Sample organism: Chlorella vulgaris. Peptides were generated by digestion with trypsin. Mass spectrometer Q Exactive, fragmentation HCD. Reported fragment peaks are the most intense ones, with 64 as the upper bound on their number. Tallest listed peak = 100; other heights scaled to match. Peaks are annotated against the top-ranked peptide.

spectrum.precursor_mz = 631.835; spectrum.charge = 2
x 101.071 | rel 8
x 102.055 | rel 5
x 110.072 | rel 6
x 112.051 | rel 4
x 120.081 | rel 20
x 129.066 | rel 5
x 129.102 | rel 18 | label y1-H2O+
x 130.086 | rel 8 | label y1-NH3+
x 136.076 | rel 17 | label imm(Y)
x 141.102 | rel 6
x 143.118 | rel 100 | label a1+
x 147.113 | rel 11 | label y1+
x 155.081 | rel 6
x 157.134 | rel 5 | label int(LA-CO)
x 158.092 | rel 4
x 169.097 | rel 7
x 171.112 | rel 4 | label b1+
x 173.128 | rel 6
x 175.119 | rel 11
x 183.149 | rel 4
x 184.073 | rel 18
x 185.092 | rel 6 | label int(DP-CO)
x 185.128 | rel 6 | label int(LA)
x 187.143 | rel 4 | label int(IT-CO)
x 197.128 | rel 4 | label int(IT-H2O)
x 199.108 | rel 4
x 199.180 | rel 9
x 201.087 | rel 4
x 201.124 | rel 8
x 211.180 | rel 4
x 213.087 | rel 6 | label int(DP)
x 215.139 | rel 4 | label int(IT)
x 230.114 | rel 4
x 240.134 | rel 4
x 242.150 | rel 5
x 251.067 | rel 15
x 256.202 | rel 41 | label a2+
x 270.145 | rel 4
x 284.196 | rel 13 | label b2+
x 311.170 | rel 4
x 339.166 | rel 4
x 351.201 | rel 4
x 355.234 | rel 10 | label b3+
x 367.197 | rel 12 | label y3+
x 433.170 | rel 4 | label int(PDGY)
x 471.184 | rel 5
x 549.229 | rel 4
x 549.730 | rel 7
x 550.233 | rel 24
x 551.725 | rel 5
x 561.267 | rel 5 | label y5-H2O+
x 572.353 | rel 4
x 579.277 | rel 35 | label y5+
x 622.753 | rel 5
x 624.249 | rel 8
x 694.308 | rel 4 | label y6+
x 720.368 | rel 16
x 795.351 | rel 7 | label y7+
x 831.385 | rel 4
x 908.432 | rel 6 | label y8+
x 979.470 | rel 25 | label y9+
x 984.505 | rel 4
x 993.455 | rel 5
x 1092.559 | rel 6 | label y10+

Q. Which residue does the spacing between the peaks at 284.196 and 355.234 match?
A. The difference is 71.038, which corresponds to alanine (A), residue mass 71.037.

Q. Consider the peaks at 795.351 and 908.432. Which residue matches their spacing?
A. For a gap of 113.081, the match is leucine or isoleucine (L/I), with residue mass 113.084.

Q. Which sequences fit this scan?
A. (cam)-ILAITDPDGYK, strong